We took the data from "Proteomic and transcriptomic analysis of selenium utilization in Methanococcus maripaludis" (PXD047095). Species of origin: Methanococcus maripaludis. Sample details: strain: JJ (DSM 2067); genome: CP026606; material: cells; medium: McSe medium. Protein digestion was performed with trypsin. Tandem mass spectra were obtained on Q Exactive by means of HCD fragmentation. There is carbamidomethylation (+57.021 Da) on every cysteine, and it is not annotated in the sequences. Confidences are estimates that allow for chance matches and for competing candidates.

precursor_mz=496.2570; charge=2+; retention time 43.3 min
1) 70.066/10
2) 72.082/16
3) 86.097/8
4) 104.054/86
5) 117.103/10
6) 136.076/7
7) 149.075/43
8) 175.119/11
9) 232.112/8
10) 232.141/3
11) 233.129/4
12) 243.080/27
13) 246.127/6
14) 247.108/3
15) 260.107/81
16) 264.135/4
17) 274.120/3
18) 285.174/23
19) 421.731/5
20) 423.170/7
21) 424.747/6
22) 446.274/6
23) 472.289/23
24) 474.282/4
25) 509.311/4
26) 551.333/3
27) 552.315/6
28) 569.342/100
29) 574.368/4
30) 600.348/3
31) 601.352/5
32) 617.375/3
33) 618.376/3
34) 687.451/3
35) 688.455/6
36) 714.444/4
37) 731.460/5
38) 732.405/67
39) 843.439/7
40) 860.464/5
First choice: MQYPPSIR
Certainty: 99%
Competing matches: none
Mods: none | Molecular formula: C44H70N12O12S | Mass error: +3.8 ppm | Share of listed intensity explained: 77% | Source protein: Hydrogenase iron-sulfur subunit (vhcD, A0A2L1C8B3) | Protein's organism: Methanococcus maripaludis | Observed mass: 990.499 Da | Residues the ladder does not order: P5-I7
Fragment ions:
1) 70.066/10 immonium P
2) 72.082/16 n/a
3) 86.097/8 immonium L/I
4) 104.054/86 immonium M
5) 117.103/10 n/a
6) 136.076/7 immonium Y
7) 149.075/43 n/a
8) 175.119/11 y1
9) 232.112/8 a2
10) 232.141/3 n/a
11) 233.129/4 n/a
12) 243.080/27 b2-17
13) 246.127/6 n/a
14) 247.108/3 n/a
15) 260.107/81 b2
16) 264.135/4 n/a
17) 274.120/3 n/a
18) 285.174/23 y5^2
19) 421.731/5 y7-18^2
20) 423.170/7 b3
21) 424.747/6 n/a
22) 446.274/6 n/a
23) 472.289/23 y4
24) 474.282/4 n/a
25) 509.311/4 n/a
26) 551.333/3 y5-18
27) 552.315/6 y5-17
28) 569.342/100 y5
29) 574.368/4 n/a
30) 600.348/3 n/a
31) 601.352/5 n/a
32) 617.375/3 n/a
33) 618.376/3 n/a
34) 687.451/3 n/a
35) 688.455/6 n/a
36) 714.444/4 n/a
37) 731.460/5 n/a
38) 732.405/67 y6
39) 843.439/7 y7-17
40) 860.464/5 y7